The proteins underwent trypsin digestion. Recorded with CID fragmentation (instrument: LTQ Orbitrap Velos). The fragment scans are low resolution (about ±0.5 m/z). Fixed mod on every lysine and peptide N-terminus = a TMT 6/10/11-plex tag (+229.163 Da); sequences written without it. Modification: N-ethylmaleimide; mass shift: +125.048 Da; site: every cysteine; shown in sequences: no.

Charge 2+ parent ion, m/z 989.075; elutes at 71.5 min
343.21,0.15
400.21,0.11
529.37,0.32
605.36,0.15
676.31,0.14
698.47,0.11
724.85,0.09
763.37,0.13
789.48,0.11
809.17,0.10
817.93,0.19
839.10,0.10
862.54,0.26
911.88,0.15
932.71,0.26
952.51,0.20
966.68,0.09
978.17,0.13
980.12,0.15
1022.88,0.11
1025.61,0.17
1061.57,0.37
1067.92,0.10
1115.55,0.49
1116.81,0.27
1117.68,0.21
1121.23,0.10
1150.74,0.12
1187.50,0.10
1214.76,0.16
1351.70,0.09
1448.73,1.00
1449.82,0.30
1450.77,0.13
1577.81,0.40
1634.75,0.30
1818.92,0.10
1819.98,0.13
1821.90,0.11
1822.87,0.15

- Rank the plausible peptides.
  1) IWPHVYSFLQTK: 99%

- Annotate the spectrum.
  b1 at 343.21, b2 at 529.37, y3 at 605.36, y9^2+ at 676.31, y10^2+ at 724.85, b4 at 763.37, y11^2+ at 817.93, b5 at 862.54, y6 at 952.51, precursor-18^2+ at 980.12, b6 at 1025.61, y7 at 1115.55, y8 at 1214.76, y9 at 1351.70, y10 at 1448.73, y10 iso1 at 1449.82, y11 at 1634.75

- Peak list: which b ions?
  b1, b2, b4, b5 and b6.

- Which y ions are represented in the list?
  y3, y6, y7, y8, y9, y10 and y11.

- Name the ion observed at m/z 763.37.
  Ion: b4. m/z: 763.37. Corresponds to the first 4 residues (IWPH), charge 1+.

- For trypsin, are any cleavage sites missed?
  No.